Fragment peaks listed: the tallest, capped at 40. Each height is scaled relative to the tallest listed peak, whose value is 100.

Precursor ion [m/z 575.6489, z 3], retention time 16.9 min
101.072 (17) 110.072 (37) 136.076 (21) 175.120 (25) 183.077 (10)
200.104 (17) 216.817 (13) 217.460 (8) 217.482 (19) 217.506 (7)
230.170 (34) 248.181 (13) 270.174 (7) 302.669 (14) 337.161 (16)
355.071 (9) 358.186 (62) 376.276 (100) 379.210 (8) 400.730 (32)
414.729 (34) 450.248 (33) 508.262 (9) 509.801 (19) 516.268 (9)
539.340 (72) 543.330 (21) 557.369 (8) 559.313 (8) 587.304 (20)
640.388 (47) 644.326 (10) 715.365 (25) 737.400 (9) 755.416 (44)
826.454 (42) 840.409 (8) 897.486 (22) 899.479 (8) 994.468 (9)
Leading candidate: AQHLHQLAADTYK(tmt), 0.99
Bond coverage: 11 of 12
Protein's organism: Rattus norvegicus
Stretches of unproven order: A1-Q2
Assigned peaks:
101.072: imm Q
110.072: imm H
136.076: imm Y
183.077: b2-NH3+
200.104: b2+
230.170: whole tag
270.174: y2++
337.161: b3+
358.186: b6++
376.276: y1+
379.210: internal QHL
414.729: b7++
450.248: b4+
516.268: internal QHLH
539.340: y2+
559.313: a5+
587.304: b5+
640.388: y3+
715.365: b6+
737.400: y4-H2O+
755.416: y4+
826.454: y5+
897.486: y6+
899.479: b8+

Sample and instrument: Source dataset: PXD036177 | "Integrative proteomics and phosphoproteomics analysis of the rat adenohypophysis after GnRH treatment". Sample species: Rattus norvegicus. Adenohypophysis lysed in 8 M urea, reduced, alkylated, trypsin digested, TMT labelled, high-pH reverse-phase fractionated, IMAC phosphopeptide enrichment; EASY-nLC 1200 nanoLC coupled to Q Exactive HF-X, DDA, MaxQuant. Recorded for this sample: material: adenohypophysis; multiplexed conditions: negative control and GnRH (gonadorelin) treated. The digestion used trypsin. Fragmented using HCD.